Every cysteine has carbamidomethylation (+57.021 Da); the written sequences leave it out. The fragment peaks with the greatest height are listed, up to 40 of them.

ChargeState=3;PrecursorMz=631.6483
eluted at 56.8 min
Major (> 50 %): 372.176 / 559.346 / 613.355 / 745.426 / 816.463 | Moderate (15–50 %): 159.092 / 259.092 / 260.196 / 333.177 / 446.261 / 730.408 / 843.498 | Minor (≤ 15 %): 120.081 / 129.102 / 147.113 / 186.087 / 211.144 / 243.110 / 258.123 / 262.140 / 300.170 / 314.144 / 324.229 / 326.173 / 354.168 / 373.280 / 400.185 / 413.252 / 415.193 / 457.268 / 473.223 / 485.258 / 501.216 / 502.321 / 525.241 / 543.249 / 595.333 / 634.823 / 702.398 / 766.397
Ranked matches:
  NAGATQFGSGWAWLLADK [very strong]
Mods: none
Elemental formula: C87H125N23O25
Calculated mass: 1891.9217 Da
Share of listed intensity explained: 55%
Backbone bonds with an ion: 12 of 17
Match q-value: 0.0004
Protein match: Superoxide dismutase (A6XGW3)
Position in protein: 101-118
Order not fixed by the main ion series: N1-A2, F7-W11
What each peak is:
120.081 imm. F
129.102 y1-H2O
147.113 y1
159.092 imm. W
186.087 b2
243.110 b3
258.123 int(WA)
262.140 y2
300.170 int(WL)
314.144 b4
333.177 y3
413.252 int(WLL)
415.193 b5
446.261 y4
525.241 b6-H2O
543.249 b6
559.346 y5
745.426 y6
816.463 y7

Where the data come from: The analysed material came from Polytomella sp. SAG 198.80. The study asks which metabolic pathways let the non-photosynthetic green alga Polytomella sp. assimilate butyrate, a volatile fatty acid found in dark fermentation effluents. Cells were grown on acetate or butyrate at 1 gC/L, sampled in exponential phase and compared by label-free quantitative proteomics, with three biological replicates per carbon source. Conditions of this sample: strain: SAG 198.80; material: cells; medium: HAP medium with acetate (1 gC/L); time: exponential growth phase. Enzymatic digestion was performed using trypsin. The data come from Q Exactive HF.